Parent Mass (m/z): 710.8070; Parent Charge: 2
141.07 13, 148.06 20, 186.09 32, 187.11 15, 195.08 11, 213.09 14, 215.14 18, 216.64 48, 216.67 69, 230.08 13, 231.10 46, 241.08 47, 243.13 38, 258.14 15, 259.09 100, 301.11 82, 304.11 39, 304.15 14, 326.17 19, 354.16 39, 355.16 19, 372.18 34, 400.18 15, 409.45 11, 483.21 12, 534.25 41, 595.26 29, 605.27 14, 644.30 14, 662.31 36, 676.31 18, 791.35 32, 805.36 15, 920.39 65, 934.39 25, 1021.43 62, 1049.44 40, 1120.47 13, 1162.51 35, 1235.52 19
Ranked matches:
- ANDVSEEAAEEEK (99%)
Modifications: none
Calculated monoisotopic mass: 1419.6001 Da
Precursor error: -0.5 ppm
Intensity explained: 27%
Bond coverage: 8 of 12
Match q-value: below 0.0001
Taxon: Bos taurus
Precursor neutral mass: 1419.599 Da
Order not shown by the fragments: A1-N2, E10-K13
Annotation:
186.09: b2
258.14: y2-H2O
301.11: b3
400.18: b4
534.25: y4
605.27: y5
676.31: y6
805.36: y7
934.39: y8
1021.43: y9
1235.52: y11

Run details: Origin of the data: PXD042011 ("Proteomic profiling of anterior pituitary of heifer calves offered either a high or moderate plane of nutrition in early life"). The sample was prepared from Bos taurus. The sample: material: anterior pituitary; treatment: high plane of nutrition; time: 21 weeks of age. enzyme=trypsin. Mass spectrometer Q Exactive HF, fragmentation HCD.